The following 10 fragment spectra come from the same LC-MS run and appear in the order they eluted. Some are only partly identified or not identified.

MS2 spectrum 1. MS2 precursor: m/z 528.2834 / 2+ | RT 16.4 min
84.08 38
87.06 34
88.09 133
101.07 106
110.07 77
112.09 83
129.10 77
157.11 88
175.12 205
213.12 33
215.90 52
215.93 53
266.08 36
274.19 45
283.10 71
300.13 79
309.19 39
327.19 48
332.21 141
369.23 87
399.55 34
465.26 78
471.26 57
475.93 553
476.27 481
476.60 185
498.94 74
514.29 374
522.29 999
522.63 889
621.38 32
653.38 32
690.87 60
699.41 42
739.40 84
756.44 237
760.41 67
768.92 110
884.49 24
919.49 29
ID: NGQGEPAKVR - probable, 90%
Assignments: {"y(1)": 175.12, "y(2)": 274.19, "y(6)": 699.41, "y(7)": 756.44, "y(8)": 884.49, "y(9)^2+": 471.26, "b(3)": 300.13, "y(1)-18": 157.11, "y(7)-17": 739.40, "b(3)-17": 283.10, "a(1)": 87.06, "immonium K-17": 84.08, "immonium Q": 101.07, "immonium R-17": 112.09}

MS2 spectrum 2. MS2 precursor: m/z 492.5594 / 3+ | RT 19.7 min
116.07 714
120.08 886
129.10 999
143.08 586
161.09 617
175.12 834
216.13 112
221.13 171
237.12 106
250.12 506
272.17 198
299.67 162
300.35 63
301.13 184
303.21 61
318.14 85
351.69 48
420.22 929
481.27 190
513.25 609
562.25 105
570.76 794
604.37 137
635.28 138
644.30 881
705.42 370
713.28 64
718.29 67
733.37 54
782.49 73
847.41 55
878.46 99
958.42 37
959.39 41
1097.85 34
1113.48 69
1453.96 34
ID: STFDADHAGQRDR - secure, 99%
Assignments: {"y(1)": 175.12, "y(6)^2+": 351.69, "y(7)^2+": 420.22, "y(9)^2+": 513.25, "y(10)^2+": 570.76, "y(11)^2+": 644.30, "y(10)-17^2+": 562.25, "b(3)-18": 318.14, "a(2)": 161.09, "immonium F": 120.08}

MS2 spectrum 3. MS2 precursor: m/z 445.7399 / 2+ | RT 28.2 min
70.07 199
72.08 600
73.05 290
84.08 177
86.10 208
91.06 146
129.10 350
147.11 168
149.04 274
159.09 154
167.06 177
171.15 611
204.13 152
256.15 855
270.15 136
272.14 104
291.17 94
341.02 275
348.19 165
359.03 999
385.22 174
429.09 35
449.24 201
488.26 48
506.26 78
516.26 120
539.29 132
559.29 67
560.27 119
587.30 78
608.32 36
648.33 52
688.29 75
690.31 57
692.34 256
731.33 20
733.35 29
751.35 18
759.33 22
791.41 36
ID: VVWNASSK - uncertain, 50%; else DRLNTGSK - uncertain, 45%
Assignments under the best match: {"y(1)": 147.11, "y(5)": 506.26, "y(6)": 692.34, "y(7)": 791.41, "b(3)": 385.22, "y(1)-18": 129.10, "a(2)": 171.15, "immonium V": 72.08, "immonium K-17": 84.08, "immonium W": 159.09}

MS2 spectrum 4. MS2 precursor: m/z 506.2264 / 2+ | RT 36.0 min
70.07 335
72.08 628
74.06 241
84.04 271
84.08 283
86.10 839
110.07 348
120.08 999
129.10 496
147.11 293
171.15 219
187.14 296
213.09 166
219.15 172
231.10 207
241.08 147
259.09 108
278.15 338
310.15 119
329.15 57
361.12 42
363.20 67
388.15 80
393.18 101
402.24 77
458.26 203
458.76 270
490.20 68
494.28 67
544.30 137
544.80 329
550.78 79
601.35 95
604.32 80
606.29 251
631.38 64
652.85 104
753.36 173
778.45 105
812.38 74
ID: EEFVNDMK - secure, 99%
Assignments: {"y(1)": 147.11, "y(2)": 278.15, "y(3)": 393.18, "y(5)": 606.29, "y(6)": 753.36, "b(2)": 259.09, "y(1)-18": 129.10, "y(4)-17": 490.20, "b(2)-18": 241.08, "b(3)-18": 388.15, "a(2)": 231.10, "int. VND": 329.15, "int. NDM": 361.12, "immonium V": 72.08, "immonium E-18": 84.04, "immonium K-17": 84.08, "immonium F": 120.08}

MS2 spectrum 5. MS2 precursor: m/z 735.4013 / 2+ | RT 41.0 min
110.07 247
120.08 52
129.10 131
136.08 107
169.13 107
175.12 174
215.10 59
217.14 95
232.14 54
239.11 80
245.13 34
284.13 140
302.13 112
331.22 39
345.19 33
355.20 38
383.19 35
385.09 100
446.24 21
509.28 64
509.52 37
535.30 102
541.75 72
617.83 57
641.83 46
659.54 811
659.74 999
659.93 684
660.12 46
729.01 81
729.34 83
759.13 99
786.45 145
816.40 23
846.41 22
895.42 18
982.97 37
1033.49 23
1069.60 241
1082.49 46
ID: VDSVPSVPLASKDR - probable, 90%
Assignments: {"y(1)": 175.12, "y(7)": 786.45, "y(10)": 1069.60, "y(10)^2+": 535.30, "b(2)": 215.10, "b(3)": 302.13, "b(3)-18": 284.13, "b(4)-18": 383.19}

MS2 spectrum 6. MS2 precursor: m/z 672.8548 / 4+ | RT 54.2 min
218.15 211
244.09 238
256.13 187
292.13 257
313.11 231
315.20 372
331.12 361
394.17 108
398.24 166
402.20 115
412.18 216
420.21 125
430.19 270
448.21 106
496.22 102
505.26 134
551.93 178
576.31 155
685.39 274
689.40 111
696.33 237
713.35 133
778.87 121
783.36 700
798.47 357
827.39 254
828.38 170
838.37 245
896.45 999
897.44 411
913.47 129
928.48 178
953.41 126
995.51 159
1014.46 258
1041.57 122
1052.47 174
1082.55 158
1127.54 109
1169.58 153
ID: KGNYILSAGVDKTTIIWDAHTGEAK - probable, 90%
Assignments: {"y(2)": 218.15, "y(5)": 505.26, "y(7)": 713.35, "y(8)": 828.38, "y(9)": 1014.46, "y(10)": 1127.54, "b(5)": 576.31, "b(6)": 689.40, "y(7)-17": 696.33}

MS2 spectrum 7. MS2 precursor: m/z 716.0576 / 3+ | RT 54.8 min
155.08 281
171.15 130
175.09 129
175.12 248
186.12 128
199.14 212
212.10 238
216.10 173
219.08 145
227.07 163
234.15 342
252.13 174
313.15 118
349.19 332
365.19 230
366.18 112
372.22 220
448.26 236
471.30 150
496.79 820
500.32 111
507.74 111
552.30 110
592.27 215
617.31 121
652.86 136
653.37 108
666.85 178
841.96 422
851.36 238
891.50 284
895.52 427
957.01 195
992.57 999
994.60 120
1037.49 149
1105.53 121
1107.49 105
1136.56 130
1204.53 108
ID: RPIAARPSPGGVFTQFVMSK - uncertain, 60%
Assignments: {"y(2)": 234.15, "y(3)": 365.19, "b(16)^2+": 841.96, "b(17)^2+": 891.50, "b(18)^2+": 957.01, "b(3)-18^2+": 175.12}

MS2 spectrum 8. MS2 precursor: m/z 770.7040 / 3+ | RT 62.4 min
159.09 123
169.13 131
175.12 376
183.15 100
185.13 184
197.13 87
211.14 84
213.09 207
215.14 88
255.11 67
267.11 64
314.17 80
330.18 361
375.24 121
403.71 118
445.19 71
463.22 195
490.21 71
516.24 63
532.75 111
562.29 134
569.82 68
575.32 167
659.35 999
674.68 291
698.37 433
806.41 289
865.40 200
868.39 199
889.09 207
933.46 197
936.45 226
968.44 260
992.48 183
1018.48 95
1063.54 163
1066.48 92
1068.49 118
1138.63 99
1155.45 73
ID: [+42.0106]-MDRSGFGGMSSPVIRDAEVTR - probable, 90%
Assignments: {"y(1)": 175.12, "y(3)": 375.24, "y(5)": 575.32, "y(18)^2+": 933.46, "y(19)^3+": 674.68, "b(3)": 445.19, "b(11)": 1155.45, "b(16)^2+": 868.39, "b(18)^2+": 968.44, "b(20)^2+": 1068.49, "y(10)-17": 1138.63, "y(10)-17^2+": 569.82}

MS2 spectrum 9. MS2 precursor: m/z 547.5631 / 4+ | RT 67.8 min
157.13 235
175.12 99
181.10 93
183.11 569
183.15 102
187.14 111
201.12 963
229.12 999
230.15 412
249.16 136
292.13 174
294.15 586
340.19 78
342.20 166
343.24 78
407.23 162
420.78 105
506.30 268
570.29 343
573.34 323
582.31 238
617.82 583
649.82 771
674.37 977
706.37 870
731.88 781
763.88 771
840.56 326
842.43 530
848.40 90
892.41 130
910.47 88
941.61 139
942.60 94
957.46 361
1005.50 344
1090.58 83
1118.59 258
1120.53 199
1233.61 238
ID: KLDEDLQLYQTPLELKLK - uncertain, 60%
Assignments: {"y(7)": 840.56, "y(7)^2+": 420.78, "y(8)": 941.61, "b(7)": 842.43, "b(9)": 1118.59, "b(3)-17": 340.19, "a(9)": 1090.58}

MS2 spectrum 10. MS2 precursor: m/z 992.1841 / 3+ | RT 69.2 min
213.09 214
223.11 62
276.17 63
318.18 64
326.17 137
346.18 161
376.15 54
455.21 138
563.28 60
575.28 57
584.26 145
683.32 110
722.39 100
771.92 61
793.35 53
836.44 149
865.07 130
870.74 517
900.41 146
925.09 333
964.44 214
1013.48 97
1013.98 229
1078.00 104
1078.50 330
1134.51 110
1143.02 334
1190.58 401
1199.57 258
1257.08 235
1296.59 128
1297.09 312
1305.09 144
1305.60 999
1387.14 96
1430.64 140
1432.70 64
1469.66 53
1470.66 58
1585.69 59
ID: AEAAHRILEGLGPQVELPLYNQPSDTR - uncertain, 60%
Assignments: {"y(2)": 276.17, "y(5)": 575.28, "y(10)": 1190.58, "y(12)": 1432.70, "b(14)^2+": 722.39, "b(15)^2+": 771.92, "b(16)^2+": 836.44}

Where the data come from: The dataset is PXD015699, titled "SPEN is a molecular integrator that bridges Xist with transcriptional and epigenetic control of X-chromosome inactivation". Origin (species): Mus musculus. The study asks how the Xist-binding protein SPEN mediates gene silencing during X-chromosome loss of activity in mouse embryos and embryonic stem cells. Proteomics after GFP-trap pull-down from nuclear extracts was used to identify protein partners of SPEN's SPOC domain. Conditions of this sample: material: nuclear extract; extract: GFP-trap immunoprecipitate. The protease used was trypsin. The measurements used Q Exactive HF-X as the mass spectrometer and HCD for fragmentation.